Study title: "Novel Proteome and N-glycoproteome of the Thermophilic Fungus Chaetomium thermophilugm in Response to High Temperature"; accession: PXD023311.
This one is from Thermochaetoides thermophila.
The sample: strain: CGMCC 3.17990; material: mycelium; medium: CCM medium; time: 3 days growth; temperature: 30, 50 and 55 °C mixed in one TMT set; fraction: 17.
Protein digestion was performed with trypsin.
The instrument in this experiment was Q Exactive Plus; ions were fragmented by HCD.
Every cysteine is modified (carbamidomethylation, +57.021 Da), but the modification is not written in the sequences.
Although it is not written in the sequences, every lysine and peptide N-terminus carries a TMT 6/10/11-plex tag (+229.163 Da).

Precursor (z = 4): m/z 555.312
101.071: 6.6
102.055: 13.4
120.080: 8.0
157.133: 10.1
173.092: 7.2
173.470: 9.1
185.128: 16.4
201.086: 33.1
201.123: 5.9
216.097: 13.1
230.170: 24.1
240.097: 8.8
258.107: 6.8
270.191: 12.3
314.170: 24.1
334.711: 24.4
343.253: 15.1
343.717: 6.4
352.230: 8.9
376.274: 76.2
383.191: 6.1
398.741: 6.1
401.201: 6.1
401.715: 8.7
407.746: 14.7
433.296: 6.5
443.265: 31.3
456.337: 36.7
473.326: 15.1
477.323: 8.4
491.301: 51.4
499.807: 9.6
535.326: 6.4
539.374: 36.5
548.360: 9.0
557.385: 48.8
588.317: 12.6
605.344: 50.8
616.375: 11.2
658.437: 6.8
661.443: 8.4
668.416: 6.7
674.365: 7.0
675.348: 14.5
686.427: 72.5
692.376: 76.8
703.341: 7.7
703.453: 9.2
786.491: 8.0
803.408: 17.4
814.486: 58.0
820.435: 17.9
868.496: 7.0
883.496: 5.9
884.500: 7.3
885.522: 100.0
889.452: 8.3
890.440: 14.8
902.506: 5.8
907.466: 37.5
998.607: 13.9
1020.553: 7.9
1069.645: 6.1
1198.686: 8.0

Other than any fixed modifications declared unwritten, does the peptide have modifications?
No modification to report.

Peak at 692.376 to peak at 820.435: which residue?
Observed 128.059, residue mass 128.059, matched to glutamine (Q).

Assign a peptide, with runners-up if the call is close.
LLTEQAIAELSQSNDK (prob. 0.99)

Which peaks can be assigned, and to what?
b(6) = 885.522, y(4) = 692.376, y(1) = 376.274, b(4) = 686.427, b(5) = 814.486, y(2) = 491.301, y(3) = 605.344, b(3) = 557.385, y(6) = 907.466, b(2) = 456.337, b(3)-18 = 539.374, int AE = 201.086, int IAE = 314.170, cleaved tag = 230.170, y(5) = 820.435, y(5)-17 = 803.408, int AI = 185.128, b(1) = 343.253, y(6)-17 = 890.440, y(4)-17 = 675.348, b(7) = 998.607, immonium E = 102.055, int SQ = 216.097, y(3)-17 = 588.317, int AI-28 = 157.133, int EQ-18 = 240.097, y(5)-18^2 = 401.715, y(6)-18 = 889.452, a(5) = 786.491, b(9) = 1198.686, y(7) = 1020.553, int AE-28 = 173.092, y(4)-18 = 674.365, b(6)-17 = 868.496, int EQ = 258.107, a(4) = 658.437, b(4)-18 = 668.416, immonium Q = 101.071, int AELS = 401.201, b(8) = 1069.645, int LS = 201.123

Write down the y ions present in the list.
y1, y2, y3, y4, y5, y6 and y7.

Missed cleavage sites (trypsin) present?
No, none.

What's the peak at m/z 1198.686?
The ion b(9) gives the peak at m/z 1198.686; it corresponds to the first 9 residues (LLTEQAIAE), charge 1+.

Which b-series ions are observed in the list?
b1, b2, b3, b4, b5, b6, b7, b8 and b9.